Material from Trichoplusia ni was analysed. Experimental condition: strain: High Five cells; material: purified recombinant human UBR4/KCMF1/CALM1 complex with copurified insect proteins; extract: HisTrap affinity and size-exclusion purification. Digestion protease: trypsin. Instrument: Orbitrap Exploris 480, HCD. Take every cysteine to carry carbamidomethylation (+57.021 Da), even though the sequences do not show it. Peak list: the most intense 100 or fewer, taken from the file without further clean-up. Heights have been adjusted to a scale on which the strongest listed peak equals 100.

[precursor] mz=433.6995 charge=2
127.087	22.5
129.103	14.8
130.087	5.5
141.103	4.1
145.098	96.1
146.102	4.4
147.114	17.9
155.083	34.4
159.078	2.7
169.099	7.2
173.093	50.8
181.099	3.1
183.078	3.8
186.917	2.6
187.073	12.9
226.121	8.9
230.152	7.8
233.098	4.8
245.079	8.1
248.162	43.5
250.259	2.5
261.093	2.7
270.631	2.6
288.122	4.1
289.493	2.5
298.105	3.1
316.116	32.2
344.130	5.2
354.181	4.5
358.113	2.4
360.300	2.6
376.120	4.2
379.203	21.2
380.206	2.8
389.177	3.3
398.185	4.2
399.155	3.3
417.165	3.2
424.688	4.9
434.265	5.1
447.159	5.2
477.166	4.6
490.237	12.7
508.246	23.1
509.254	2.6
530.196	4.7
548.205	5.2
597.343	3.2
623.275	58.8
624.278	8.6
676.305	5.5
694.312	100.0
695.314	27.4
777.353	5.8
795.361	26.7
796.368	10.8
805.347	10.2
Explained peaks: y1-18 129.103; y1-17 130.087; a2 145.098; a2 13C 146.102; y1 147.114; b2-18 155.083; internal AD-28 159.078; b2 173.093; internal AD 187.073; b3-18 226.121; y2-18 230.152; internal MT 233.098; internal DE 245.079; y2 248.162; internal EM 261.093; internal TAD 288.122; internal ADE-18 298.105; internal ADE 316.116; internal DEM 376.120; y3 379.203; y3 13C 380.206; y7-18^2 389.177; y7^2 398.185; internal TADE 417.165; internal ADEM 447.159; internal DEMT 477.166; y4-18 490.237; y4 508.246; y4 13C 509.254; y5 623.275; y5 13C 624.278; y6-18 676.305; y6 694.312; y6 13C 695.314; y7-18 777.353; y7 795.361; y7 13C 796.368
Sequence: ATADEMTK (almost certain)
Modifications: none
Formula: C34H59N9O15S
Mass error: -0.8 ppm
Matched intensity: 87%
Bonds covered: 7 of 7